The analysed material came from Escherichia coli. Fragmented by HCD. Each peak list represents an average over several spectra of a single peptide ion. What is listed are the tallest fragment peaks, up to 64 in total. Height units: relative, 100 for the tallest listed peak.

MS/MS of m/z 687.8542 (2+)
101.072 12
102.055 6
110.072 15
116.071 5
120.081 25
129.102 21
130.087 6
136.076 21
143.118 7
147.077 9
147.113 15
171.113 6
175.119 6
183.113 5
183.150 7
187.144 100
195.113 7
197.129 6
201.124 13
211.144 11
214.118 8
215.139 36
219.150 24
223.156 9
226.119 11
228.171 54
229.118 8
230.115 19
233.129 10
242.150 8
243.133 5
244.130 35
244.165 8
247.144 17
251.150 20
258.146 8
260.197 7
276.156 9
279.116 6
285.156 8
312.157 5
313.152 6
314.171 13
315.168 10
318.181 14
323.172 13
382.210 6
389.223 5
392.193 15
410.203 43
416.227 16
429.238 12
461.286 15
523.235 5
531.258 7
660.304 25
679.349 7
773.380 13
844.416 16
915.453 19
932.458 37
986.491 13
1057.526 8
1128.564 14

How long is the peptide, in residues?
The peptide has 14 residues.

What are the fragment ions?
116.07	y1 +P
416.23	y4 +GRS
531.26	y5 +N[+0.9840]
773.38	y7 +IE
844.42	y8 +A
915.45	y9 +A
986.49	y10 +A
1057.53	y11 +A
1128.56	y12 +A
247.14	b2 +FV
318.18	b3 +A
389.22	b4 +A
219.15	a2
679.35	precursor-NH3 2+
214.12	int. AAA
242.15	int. VAA
285.16	int. AAAA
314.17	int. AIE
102.06	imm. E
120.08	imm. F

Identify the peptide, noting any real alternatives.
FVAAAAAIEN[+0.9840]GRSP (confidence 0.99)